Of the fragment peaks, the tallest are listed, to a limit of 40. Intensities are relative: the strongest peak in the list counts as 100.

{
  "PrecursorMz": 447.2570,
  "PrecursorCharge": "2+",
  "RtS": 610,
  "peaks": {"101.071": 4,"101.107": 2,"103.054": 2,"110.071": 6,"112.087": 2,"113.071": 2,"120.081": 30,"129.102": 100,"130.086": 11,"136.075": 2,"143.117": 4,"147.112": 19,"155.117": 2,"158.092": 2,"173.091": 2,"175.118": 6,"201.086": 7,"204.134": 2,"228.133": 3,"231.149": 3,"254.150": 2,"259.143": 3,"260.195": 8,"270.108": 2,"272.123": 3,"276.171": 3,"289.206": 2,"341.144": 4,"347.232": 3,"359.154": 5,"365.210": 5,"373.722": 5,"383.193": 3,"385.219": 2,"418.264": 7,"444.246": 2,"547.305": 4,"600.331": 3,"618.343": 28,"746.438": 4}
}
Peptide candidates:
* FKAEASLK (very high, 99%)
Chemical formula: C41H68N10O12
Theoretical neutral mass: 892.5018 Da
Explained intensity: 82%
Precursor neutral mass: 892.499 Da
Explained peaks: y(1) +K at 147.112, y(2) +L at 260.195, y(3) +S at 347.232, y(4) +A at 418.264, y(5) +E at 547.305, y(6) +A at 618.343, y(7) +K at 746.438, y(7)^2 at 373.722, b(2) +FK at 276.171, y(1)-H2O at 129.102, y(1)-NH3 at 130.086, y(6)-H2O at 600.331, y(7)-NH3^2 at 365.210, b(2)-NH3 at 259.143, internal-AE-CO at 173.091, internal-AE at 201.086, internal-AEA at 272.123, internal-AEAS at 359.154, Imm-K at 101.107, Imm-F at 120.081

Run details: Proteolysis: trypsin. Note that the data were acquired on Q Exactive HF with HCD fragmentation.